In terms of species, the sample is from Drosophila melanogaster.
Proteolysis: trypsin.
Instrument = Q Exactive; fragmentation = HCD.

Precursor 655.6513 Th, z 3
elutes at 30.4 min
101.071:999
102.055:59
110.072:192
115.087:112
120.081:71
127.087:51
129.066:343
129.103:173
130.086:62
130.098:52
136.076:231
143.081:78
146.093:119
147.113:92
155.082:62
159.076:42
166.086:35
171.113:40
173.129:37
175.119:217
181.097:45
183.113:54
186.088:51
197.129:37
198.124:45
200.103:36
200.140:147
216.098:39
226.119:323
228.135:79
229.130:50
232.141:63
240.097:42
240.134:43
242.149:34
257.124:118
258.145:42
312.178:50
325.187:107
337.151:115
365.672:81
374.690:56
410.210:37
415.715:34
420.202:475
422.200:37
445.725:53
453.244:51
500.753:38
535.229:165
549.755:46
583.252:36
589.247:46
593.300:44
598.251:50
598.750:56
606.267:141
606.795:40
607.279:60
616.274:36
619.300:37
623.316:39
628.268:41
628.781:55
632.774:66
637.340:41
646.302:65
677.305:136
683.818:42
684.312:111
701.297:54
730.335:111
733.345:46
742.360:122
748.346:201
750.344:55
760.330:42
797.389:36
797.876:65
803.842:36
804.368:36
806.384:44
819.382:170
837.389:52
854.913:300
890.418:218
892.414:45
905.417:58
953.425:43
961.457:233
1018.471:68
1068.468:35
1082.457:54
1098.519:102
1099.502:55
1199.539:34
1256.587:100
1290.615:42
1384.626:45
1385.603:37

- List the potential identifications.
  GAQPQVQGTHAAAAAAN[Deamidated]NMR
Conf.: 95%
Runners-up: nothing close

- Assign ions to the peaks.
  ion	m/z
y1	175.119
y3	420.202
y4	535.229
y5	606.267
y6	677.305
y7	748.346
y8	819.382
y9	890.418
y10	961.457
y11	1098.519
y11++	549.755
y12	1199.539
y13	1256.587
y14	1384.626
y15++	742.360
y16++	806.384
y17++	854.913
b2	129.066
b3	257.124
y5-NH3	589.247
y14-H2O++	683.818
y14-NH3++	684.312
y15-H2O++	733.345
y16-H2O++	797.389
y16-NH3++	797.876
b3-NH3	240.097
b4-NH3	337.151
a2	101.071
a3	229.130
AA-CO internal	115.087
AA internal	143.081
GT internal	159.076
QG internal	186.088
QP-CO internal	198.124
AQ internal	200.103
QV-CO internal	200.140
QP internal	226.119
QV internal	228.135
PQV internal	325.187
QPQV internal	453.244
immonium H	110.072